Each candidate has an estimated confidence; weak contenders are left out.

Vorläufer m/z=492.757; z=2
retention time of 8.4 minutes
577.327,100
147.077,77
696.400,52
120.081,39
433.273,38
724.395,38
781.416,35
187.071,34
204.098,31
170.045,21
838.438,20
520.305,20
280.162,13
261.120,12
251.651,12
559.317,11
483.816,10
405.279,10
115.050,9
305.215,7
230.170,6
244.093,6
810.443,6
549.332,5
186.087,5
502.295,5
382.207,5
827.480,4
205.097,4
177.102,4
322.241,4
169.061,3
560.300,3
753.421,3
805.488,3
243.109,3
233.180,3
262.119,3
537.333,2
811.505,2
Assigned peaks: 147.08 is y1 +Q, 204.10 is y2 +G, 261.12 is y3 +G, 433.27 is b1 +[TMTpro]-Q, 520.31 is b2 +S, 577.33 is b3 +G, 724.40 is b4 +F, 781.42 is b5 +G, 838.44 is b6 +G, 186.09 is y2-H2O, 187.07 is y2-NH3, 243.11 is y3-H2O, 244.09 is y3-NH3, 502.30 is b2-H2O, 559.32 is b3-H2O, 560.30 is b3-NH3, 405.28 is a1, 549.33 is a3, 696.40 is a4, 753.42 is a5, 810.44 is a6, 115.05 is int(GG), 177.10 is int(GF-CO), 205.10 is int(GF), 262.12 is int(GFG), 120.08 is immonium F, 305.22 is intact tag
Interpretation: [TMTpro]-QSGFGGQ (99%)
Modified residues: a TMTpro tag on the N-terminus | Theoretical neutral mass: 983.4997 Da | Intensity explained: 87% | Protein: Large ribosomal subunit protein eL42A (RPL42A, P0CX27) | Organism: Saccharomyces cerevisiae | Peptide ends: one end was not made by the enzyme | Stretches of unproven order: none

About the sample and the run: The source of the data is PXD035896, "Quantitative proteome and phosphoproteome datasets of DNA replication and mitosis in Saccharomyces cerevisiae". Species of origin: Saccharomyces cerevisiae. Conditions of this sample: strain: W303; material: cells; genotype: wild type; medium: YEPD (yeast extract, peptone, glucose); method: TMT isobaric labelling. Protein cleavage by trypsin. MS/MS fragmentation: HCD.